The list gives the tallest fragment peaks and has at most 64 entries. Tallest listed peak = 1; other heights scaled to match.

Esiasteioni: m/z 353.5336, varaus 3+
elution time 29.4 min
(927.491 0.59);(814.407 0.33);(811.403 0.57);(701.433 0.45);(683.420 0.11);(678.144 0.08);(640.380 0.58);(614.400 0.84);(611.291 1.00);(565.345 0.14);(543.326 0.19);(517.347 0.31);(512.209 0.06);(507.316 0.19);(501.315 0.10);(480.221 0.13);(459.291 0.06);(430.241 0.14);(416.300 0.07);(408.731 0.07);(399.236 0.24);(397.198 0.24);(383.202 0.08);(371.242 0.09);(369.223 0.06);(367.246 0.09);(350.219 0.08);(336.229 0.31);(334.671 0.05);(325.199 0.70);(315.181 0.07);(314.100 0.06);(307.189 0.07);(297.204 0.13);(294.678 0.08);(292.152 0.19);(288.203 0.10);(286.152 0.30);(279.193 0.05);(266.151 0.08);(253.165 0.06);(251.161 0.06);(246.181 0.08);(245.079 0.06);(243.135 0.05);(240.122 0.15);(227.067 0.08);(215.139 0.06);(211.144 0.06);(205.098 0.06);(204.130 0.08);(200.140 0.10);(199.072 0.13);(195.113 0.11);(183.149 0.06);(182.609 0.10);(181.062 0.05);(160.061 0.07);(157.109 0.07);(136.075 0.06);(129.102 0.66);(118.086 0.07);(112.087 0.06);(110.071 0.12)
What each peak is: {"y2 +RL": 288.203, "y3 +K": 416.300, "y4 +T": 517.347, "y5 +P": 614.400, "y6 +S": 701.433, "y7++ +D": 408.731, "b2 +IE": 243.135, "b8": 927.491, "y3-NH3++": 200.140, "y6-H2O": 683.420, "a2": 215.139, "immonium R-NH3": 112.087}
Candidate: IEDSPTKRL [very high]
Modified residues: none; Elemental formula: C45H79N13O16; Theoretical neutral mass: 1057.5768 Da; Error: +2.1 ppm; Cleavages seen: 7 of 8; From protein: Forkhead box protein N3 (FOXN3, O00409); Protein's organism: Homo sapiens

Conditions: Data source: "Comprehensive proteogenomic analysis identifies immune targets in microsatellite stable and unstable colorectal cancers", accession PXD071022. Sample origin: Homo sapiens. Recorded for this sample: material: primary tumor tissue (large intestine); clinical group: mucinous adenocarcinoma; extract: HLA class I peptides (W6/32 immunoprecipitation). The peptides went into the measurement without being digested by a protease. For these measurements the instrument was Orbitrap Ascend.